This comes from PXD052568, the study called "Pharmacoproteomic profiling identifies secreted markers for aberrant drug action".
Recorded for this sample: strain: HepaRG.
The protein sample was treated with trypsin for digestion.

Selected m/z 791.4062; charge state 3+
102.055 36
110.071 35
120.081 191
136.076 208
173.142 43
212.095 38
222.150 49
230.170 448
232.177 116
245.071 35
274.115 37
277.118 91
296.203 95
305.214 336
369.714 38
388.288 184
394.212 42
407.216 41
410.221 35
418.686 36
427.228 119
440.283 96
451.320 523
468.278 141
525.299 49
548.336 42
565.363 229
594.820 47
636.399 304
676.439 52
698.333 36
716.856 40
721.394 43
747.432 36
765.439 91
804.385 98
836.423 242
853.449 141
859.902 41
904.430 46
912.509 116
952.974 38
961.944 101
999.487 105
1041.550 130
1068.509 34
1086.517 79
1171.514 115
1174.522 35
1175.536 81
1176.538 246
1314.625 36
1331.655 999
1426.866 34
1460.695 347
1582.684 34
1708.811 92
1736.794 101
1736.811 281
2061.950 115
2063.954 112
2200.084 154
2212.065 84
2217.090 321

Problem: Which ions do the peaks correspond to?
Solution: 451.320 (y(1)) | 565.363 (y(2)) | 636.399 (y(3)) | 765.439 (y(4)) | 912.509 (y(5)) | 1041.550 (y(6)) | 952.974 (y(14)++) | 468.278 (b(1)) | 525.299 (b(2)) | 369.714 (b(4)++) | 853.449 (b(5)) | 427.228 (b(5)++) | 1331.655 (b(9)) | 1460.695 (b(10)) | 804.385 (b(11)++) | 1736.811 (b(12)) | 904.430 (b(13)++) | 548.336 (y(2)-NH3) | 747.432 (y(4)-H2O) | 721.394 (b(4)-NH3) | 836.423 (b(5)-NH3) | 999.487 (b(6)-NH3) | 1086.517 (b(7)-NH3) | 1314.625 (b(9)-NH3) | 859.902 (b(12)-H2O++) | 440.283 (a(1)) | 1708.811 (a(12)) | 277.118 (EF internal) | 102.055 (imm. E) | 120.081 (imm. F) | 136.076 (imm. Y) | 305.214 (tag ion)

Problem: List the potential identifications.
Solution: {"[+304.2071]-YGGRDYSLDEFEANK[+304.2071]": 0.99}

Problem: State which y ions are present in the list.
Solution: y1, y2, y3, y4, y5, y6 and y14.

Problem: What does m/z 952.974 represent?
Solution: m/z 952.974 represents y(14)++, namely the last 14 residues (GGRDYSLDEFEANK), charge 2+.